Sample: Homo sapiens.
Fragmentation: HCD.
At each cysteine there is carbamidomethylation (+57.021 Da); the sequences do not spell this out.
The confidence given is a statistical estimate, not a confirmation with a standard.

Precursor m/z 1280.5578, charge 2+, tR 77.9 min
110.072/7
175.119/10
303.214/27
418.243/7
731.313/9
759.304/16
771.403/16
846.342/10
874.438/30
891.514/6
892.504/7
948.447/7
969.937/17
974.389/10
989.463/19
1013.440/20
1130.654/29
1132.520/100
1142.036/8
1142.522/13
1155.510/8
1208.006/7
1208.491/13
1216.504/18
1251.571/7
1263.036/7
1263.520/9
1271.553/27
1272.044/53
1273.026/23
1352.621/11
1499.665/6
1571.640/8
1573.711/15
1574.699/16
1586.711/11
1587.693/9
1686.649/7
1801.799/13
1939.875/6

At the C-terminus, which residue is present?
It is lysine (K).

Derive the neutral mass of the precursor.
Subtract 1.00728 from the m/z and multiply the result by 2: 2559.101 Da.

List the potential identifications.
SYNQEHSQSFTFDDAQQEDRK (very high)

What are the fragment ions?
1272.044 is parent-NH3^2+, 874.438 is y7, 1271.553 is parent-H2O^2+, 303.214 is y2, 989.463 is y8, 969.937 is y16^2+, 759.304 is b6, 1208.491 is b10, 1801.799 is y15, 1586.711 is y13, 1352.621 is y11, 846.342 is b7, 974.389 is b8, 731.313 is a6, 1571.640 is b13, 1155.510 is y19^2+, 1686.649 is b14, 418.243 is y3, 110.072 is immonium H, 1251.571 is y10, 1499.665 is y12

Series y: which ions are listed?
y2, y3, y7, y8, y10, y11, y12, y13, y15, y16 and y19.

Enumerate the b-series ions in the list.
b6, b7, b8, b10, b13 and b14.

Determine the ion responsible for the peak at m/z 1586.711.
m/z 1586.711: y13, the last 13 residues (SFTFDDAQQEDRK), charge 1+.